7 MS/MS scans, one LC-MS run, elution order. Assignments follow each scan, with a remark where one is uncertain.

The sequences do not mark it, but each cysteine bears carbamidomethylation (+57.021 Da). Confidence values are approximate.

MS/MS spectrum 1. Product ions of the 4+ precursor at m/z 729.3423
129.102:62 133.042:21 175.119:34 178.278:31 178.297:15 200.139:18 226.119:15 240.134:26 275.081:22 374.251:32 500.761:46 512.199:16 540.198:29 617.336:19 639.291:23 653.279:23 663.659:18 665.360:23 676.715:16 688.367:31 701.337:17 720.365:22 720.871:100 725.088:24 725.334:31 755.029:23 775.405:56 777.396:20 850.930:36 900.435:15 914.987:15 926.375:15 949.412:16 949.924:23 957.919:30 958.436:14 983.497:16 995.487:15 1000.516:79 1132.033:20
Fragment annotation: 1000.516 is y9; 775.405 is y7; 500.761 is y9++; 850.930 is y15++; 175.119 is y1; 374.251 is y3; 688.367 is y6; 725.334 is parent-NH3++++ M+1; 957.919 is b18++; 540.198 is b6; 725.088 is parent-NH3++++; 653.279 is b7; 275.081 is b3; 133.042 is a1; 777.396 is y14++; 617.336 is y5; 663.659 is y17+++; 200.139 is internal KA; 983.497 is y9-NH3; 512.199 is a6; 949.412 is b18-NH3++; 226.119 is internal PQ; 926.375 is b10
Leading candidate: CGGAGHIASDCKFQRPGDPQSAQDKAR [0.99]
Chemical formula: C118H188N42O41S2; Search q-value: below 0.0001; Species: Mus musculus

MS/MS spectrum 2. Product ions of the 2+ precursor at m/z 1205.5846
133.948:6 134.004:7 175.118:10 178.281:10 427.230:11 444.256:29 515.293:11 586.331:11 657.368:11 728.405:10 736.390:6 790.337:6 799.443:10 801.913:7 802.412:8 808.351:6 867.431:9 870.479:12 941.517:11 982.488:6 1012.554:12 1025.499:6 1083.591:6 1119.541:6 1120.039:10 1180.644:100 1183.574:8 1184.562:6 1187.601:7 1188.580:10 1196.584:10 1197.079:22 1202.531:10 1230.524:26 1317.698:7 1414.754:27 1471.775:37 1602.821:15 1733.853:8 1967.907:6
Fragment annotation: 1180.644 is y14; 1471.775 is y17; 444.256 is y4; 1414.754 is y16; 1230.524 is b12; 1197.079 is parent-NH3++; 1602.821 is y18; 870.479 is y10; 1012.554 is y12; 427.230 is y4-NH3; 941.517 is y11; 515.293 is y5; 657.368 is y7; 586.331 is y6; 1196.584 is parent-H2O++; 175.118 is y1; 1120.039 is y24++ M+1; 1202.531 is a12; 799.443 is y9; 728.405 is y8; 867.431 is y19++; 802.412 is y18++ M+1; 1733.853 is y19; 1317.698 is y15; 801.913 is y18++; 1025.499 is y22++; 1083.591 is y13; 808.351 is b8; 1119.541 is y24++; 790.337 is b8-H2O; 736.390 is y17++
Leading candidate: TASTSTQMMGPHPAAAAAAAAAPATR [0.99]
Chemical formula: C99H164N32O34S2; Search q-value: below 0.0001; Species: Mus musculus

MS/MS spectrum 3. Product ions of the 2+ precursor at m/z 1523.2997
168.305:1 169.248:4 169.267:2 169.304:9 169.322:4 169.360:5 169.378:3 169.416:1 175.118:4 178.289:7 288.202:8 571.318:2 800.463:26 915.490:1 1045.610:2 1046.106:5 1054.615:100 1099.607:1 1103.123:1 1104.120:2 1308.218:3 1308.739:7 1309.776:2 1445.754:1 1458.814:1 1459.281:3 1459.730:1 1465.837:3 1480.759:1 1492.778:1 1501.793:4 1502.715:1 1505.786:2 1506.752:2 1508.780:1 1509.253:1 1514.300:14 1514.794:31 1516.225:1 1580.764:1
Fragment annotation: 1054.615 is y19++; 1514.794 is parent-NH3++; 800.463 is y7; 1514.300 is parent-H2O++; 288.202 is y2; 1046.106 is y19-NH3++; 175.118 is y1; 1465.837 is y14; 1308.218 is y24++; 571.318 is y5; 1045.610 is y19-H2O++; 915.490 is y8; 1580.764 is b14; 1103.123 is y20-H2O++; 1099.607 is y10
Leading candidate: EATESFASDPILYRPVAVALDTKGPEIR [0.90]
Chemical formula: C136H217N35O44; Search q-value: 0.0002; Species: Mus musculus

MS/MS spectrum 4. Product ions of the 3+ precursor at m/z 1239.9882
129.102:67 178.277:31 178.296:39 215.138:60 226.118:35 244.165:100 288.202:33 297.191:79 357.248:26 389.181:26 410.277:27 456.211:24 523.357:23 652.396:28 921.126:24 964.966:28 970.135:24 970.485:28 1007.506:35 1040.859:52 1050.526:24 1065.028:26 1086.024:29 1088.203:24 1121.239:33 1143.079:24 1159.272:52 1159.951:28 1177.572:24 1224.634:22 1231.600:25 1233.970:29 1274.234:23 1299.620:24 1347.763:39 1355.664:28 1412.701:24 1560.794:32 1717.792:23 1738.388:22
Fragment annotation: 244.165 is y2; 297.191 is internal PAK; 129.102 is y1-H2O; 215.138 is a2; 1159.272 is y30+++; 1347.763 is y12; 1233.970 is parent-H2O+++; 1086.024 is b18++; 652.396 is b6; 357.248 is y3; 1177.572 is b20-NH3++; 523.357 is internal PAKII; 1738.388 is y30++
Leading candidate: EIPAKIIFEDDRCLAFHDISPQAPTHFLVIPK [0.60]

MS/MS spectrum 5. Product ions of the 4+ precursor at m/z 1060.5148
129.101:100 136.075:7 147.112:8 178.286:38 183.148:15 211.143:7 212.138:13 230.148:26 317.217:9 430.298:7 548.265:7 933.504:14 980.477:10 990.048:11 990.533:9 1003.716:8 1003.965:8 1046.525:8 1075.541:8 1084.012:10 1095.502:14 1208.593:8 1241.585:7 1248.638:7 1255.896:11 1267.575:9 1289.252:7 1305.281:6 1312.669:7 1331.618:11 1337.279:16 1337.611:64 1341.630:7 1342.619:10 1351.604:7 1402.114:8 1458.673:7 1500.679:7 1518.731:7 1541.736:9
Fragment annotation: 129.101 is y1-H2O; 1337.611 is y33+++ M+1; 230.148 is b2; 1337.279 is y33+++; 212.138 is b2-H2O; 1342.619 is y22-NH3++; 1541.736 is y13; 317.217 is y3; 147.112 is y1; 1341.630 is y11; 136.075 is immonium Y; 430.298 is y4
Leading candidate: TKPIWTRNPDDITNEEYGEFYKSLTNDWEEHLAVK [0.60]

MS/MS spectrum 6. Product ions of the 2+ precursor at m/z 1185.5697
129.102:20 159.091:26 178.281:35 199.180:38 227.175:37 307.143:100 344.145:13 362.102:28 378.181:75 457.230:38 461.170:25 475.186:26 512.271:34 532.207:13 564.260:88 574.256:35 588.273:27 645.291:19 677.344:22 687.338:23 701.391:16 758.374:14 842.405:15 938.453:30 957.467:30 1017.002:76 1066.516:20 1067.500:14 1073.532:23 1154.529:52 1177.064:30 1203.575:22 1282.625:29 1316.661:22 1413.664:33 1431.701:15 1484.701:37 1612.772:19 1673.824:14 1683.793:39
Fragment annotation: 307.143 is y2; 564.260 is y4; 378.181 is y3; 1154.529 is y10; 1683.793 is y15; 457.230 is b4; 199.180 is a2; 1484.701 is y13; 227.175 is b2; 1413.664 is y12; 1177.064 is parent-NH3++; 957.467 is b9; 938.453 is y8; 1282.625 is y11; 362.102 is internal DDM; 588.273 is b5; 159.091 is immonium W; 475.186 is internal IDDM; 461.170 is internal DDMV; 687.338 is b6; 677.344 is y5; 129.102 is y1-H2O; 1612.772 is y14; 842.405 is y15++; 758.374 is b7; 1067.500 is y9; 344.145 is internal IDD
Leading candidate: LIDDMVAQAMKSEGGFIWACK [0.99]
Chemical formula: C104H164N26O31S3; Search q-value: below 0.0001; Species: Mus musculus

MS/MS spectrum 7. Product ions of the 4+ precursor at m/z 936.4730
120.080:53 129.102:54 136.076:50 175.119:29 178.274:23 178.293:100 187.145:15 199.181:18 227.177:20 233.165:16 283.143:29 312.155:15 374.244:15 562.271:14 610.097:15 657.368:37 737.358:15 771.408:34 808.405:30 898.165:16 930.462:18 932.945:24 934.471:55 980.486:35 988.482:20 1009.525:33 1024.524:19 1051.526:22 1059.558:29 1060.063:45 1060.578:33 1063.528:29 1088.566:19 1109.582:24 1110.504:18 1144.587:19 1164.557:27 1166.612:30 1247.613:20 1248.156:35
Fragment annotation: 934.471 is y8; 120.080 is immonium F; 136.076 is immonium Y; 657.368 is y6; 771.408 is y7; 175.119 is y1; 1063.528 is y9; 1164.557 is y10; 227.177 is b2; 199.181 is a2; 374.244 is b3
Leading candidate: ILFVGPCESGKTVLANFLTESSDITEYNPTQGVR [0.60]

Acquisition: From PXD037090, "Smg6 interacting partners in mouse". The origin of the sample is Mus musculus. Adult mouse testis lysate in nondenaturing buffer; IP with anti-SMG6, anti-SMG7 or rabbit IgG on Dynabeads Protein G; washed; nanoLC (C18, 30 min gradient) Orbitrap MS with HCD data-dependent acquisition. Experimental condition: material: chromatoid body from testis; genotype: Smg6 germ-cell conditional knockout (Ngn3-Cre); extract: DDX4 immunoprecipitation (chromatoid body isolation). Proteolytic enzyme: trypsin. Note that the data were acquired on LTQ Orbitrap Elite with HCD fragmentation.